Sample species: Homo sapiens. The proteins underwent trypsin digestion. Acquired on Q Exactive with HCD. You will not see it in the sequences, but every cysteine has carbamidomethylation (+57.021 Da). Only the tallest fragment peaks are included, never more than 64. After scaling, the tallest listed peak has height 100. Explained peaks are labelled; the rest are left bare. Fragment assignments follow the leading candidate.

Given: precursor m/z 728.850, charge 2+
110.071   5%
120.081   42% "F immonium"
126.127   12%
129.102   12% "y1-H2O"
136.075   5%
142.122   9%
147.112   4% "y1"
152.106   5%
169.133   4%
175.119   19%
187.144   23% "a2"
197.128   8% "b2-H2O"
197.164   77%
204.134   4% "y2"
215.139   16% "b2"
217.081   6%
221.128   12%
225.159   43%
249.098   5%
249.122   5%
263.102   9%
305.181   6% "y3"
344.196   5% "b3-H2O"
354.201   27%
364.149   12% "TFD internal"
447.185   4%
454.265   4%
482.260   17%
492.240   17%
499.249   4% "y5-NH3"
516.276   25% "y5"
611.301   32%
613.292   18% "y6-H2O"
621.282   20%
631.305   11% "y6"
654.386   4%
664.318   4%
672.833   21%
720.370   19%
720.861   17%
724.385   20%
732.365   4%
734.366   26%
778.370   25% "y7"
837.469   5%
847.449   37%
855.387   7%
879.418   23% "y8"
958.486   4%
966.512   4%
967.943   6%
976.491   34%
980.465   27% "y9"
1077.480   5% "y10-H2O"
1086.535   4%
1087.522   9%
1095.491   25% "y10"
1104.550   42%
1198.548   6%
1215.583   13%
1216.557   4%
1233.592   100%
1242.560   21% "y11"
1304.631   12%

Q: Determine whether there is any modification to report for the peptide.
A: The answer is yes: formylation on S8.

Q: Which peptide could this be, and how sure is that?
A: LTFDTTFS[+27.9949]PNTGK
Confidence: 90%

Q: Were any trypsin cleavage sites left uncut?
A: The peptide contains none.

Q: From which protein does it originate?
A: Non-selective voltage-gated ion channel VDAC2 (VDAC2, P45880), residues 108 to 120.

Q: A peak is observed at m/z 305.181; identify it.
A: Ion y3 is the peak at m/z 305.181: the last 3 residues (TGK), charge 1+.